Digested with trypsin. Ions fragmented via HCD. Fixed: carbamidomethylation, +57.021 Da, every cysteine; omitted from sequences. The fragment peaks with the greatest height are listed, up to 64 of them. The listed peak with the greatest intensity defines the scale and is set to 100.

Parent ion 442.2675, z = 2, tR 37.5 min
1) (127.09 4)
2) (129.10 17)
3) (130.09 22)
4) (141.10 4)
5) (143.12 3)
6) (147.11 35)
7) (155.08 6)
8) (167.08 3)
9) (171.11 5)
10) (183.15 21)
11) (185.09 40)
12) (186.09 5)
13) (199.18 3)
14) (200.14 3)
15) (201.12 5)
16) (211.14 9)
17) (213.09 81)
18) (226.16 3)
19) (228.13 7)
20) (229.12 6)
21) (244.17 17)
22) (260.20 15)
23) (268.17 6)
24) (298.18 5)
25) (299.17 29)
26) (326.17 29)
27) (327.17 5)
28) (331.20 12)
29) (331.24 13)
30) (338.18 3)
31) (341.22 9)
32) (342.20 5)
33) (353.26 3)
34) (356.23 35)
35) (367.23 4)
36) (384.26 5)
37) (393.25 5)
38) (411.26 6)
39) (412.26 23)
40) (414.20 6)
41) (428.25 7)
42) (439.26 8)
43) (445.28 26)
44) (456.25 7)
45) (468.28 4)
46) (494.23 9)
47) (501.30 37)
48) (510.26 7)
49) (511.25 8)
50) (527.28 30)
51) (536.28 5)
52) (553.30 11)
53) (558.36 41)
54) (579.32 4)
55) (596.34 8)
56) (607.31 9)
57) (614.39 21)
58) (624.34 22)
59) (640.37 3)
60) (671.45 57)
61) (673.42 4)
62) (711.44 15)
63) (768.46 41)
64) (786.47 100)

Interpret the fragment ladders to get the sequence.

Precursor m/z 442.2675 at 2+ works out to 882.520 Da neutral mass.

y ions: C-terminus first, starting mass water plus a proton (19.018):
y1 147.11: +128.09 = K
y2 260.20: +113.09 = L/I
y3 331.24: +71.04 = A
y4 445.28: +114.04 = N
y5 558.36: +113.08 = L/I
y6 671.45: +113.09 = L/I
y7 786.47: +115.02 = D
From the last y ion to the intact peptide (MH+): 97.06 = P

Start at 1.007 (a proton) and follow the b series from the N-terminus:
b2 213.09: +212.08 = a gap that could be D + P
b3 326.17: +113.08 = L/I
b4 439.26: +113.09 = L/I
b5 553.30: +114.04 = N
b6 624.34: +71.04 = A
Mass difference, last b ion to MH+ minus H2O: 241.18 = a gap that could be K + L/I

We match the spectrum to PDILNAIK, calculated mass 882.517 Da. The masses do not tell L from I, so that choice is not read from the ladders.

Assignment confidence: 0.99
Fragment ions: y(1) (147.11), y(2) (260.20), y(3) (331.24), y(4) (445.28), y(5) (558.36), y(6) (671.45), y(7) (786.47), b(2) (213.09), b(3) (326.17), b(4) (439.26), b(5) (553.30), b(6) (624.34), y(1)-H2O (129.10), y(1)-NH3 (130.09), y(4)-NH3 (428.25), y(7)-H2O (768.46), b(5)-NH3 (536.28), b(6)-NH3 (607.31), a(2) (185.09), a(3) (298.18), a(4) (411.26), a(6) (596.34), int NA (186.09), int LN-CO (200.14), int DI-CO (201.12), int LN (228.13), int DI (229.12), int LNA (299.17), int ILN (341.22), int DIL (342.20), int ILNA (412.26), int DILN (456.25)